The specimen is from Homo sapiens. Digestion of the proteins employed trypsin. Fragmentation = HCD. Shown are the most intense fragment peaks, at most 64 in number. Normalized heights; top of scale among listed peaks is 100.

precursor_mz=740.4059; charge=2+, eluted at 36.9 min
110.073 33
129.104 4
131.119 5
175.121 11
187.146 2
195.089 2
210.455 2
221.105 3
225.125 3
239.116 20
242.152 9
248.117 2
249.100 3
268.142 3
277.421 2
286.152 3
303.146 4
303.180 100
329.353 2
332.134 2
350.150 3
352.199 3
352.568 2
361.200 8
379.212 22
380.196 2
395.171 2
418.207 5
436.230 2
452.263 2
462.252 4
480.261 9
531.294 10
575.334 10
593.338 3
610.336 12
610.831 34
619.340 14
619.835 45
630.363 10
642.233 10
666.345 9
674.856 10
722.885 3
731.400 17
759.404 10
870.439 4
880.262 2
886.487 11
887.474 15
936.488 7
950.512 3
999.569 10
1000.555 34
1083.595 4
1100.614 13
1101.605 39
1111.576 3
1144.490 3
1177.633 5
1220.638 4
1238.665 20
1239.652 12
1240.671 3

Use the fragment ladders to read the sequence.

For the precursor at m/z 740.4059 in charge state 2+, the neutral mass is 1478.797 Da.

The y ions, taken from the C-terminus, build up from water plus a proton (19.018):
y1 175.121: +156.103 = R
y2 303.180: +128.059 = Q
y3 418.207: +115.027 = D
y4 531.294: +113.087 = L/I
y5 630.363: +99.069 = V
y6 759.404: +129.041 = tentatively E
y7 887.474: +128.070 = Q
y8 1000.555: +113.081 = L/I
y9 1101.605: +101.050 = T
y10 1238.665: +137.060 = H
Between the last y ion and the whole peptide (MH+): 241.14 = possibly L/I + Q (order not shown)

b series, reading in from the N-terminus, initial value a proton (1.007):
b2 242.152: +241.145 = possibly L/I + Q (order not shown)
b3 379.212: +137.060 = H
b4 480.261: +101.049 = T
b5 593.338: +113.077 = L/I
b 1177.633: +584.295 = an unread stretch
Remaining mass between the last b ion and MH+ - H2O: 284.16 = possibly Q + R (order not shown)

These steps get as far as {241.145}HTLQ{129.041}VLDQR, leaving the gaps open. L = Leu or Ile.

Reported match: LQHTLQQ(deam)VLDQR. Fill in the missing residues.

241.145: LQ, 241.143 by calculation
129.041: Q(deam), 129.043 by calculation
The peptide's calculated mass is 1478.784 Da.

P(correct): 0.90
Close rivals: LQHTLQ(deam)QVLDQR, 0.10
Annotated peaks (top candidate): 303.180: y2, 619.835: y10²⁺, 1101.605: y9, 610.831: y10-H2O²⁺, 1000.555: y8, 110.073: immonium H, 379.212: b3, 239.116: internal HT, 1238.665: y10, 731.400: prec-H2O²⁺, 887.474: y7, 175.121: y1, 674.856: y11-H2O²⁺, 531.294: y4, 759.404: y6, 575.334: b5-H2O, 630.363: y5, 242.152: b2, 480.261: b4, 361.200: b6²⁺, 418.207: y3, 1177.633: b10, 1220.638: y10-H2O, 870.439: y7-NH3, 462.252: b4-H2O, 1083.595: y9-H2O, 286.152: y2-NH3, 225.125: b2-NH3, 221.105: internal HT-H2O, 593.338: b5, 352.199: b6-H2O²⁺, 452.263: a4